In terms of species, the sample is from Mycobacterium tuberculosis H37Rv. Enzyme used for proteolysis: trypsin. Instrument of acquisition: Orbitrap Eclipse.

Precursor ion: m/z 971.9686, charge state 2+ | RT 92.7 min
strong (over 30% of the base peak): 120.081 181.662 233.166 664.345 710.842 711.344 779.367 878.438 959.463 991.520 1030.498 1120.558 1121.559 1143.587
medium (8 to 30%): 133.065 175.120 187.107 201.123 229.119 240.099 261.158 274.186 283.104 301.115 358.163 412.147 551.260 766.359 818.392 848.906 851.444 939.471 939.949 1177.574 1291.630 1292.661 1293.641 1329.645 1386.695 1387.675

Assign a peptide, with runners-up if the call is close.
DIEAQGWIAPAEC(cam)VEVR (prob. 0.99)

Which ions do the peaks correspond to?
y1	175.120
y2	274.186
y8	959.463
y9	1030.498
y10	1143.587
y11	1329.645
y12	1386.695
b2	229.119
b3	358.163
y15-H2O++	848.906
a2	201.123

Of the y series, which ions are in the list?
y1, y2, y8, y9, y10, y11 and y12.